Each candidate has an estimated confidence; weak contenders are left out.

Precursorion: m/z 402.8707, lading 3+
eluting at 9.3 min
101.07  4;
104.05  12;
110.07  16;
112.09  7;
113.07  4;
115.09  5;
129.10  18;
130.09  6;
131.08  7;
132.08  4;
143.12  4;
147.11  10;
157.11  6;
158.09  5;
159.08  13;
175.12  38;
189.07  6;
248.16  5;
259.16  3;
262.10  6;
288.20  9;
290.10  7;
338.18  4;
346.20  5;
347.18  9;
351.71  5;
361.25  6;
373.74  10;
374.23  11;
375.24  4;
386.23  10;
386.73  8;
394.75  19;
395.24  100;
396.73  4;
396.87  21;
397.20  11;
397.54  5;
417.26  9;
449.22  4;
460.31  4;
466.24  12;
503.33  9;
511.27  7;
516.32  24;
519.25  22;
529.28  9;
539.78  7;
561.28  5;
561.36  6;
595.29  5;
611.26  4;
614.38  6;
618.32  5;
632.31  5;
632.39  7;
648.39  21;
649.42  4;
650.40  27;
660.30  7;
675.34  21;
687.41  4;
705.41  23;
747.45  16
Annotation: 175.12 y1 +R; 338.18 y2 +Y; 466.24 y3 +Q; 396.73 y6++ +RGI; 511.27 y8++ +ND; 539.78 y9++ +G; 157.11 y1-H2O; 449.22 y3-NH3; 611.26 b6-NH3; 101.07 a1; 158.09 a2; 396.87 precursor-H2O+++; 397.20 precursor-NH3+++; 112.09 R-NH3 immonium
Top hit: QGNDRGIQYR
How sure: firm, 99%
Could also be: n/a
Monoisotopic mass: 1205.5901 Da; Bond coverage: 6 of 9; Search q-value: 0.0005; Precursor neutral mass: 1205.590 Da; Residues whose order the peaks leave open: N3-D4, R5-I7

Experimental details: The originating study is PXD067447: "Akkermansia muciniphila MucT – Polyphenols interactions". The biological source of the sample is Akkermansia muciniphila ATCC BAA-835. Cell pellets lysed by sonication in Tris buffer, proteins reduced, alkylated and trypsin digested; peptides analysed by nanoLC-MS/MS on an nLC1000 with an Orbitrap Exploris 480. Protein digestion was performed with trypsin. Spectra were recorded on Orbitrap Exploris 480 using HCD fragmentation.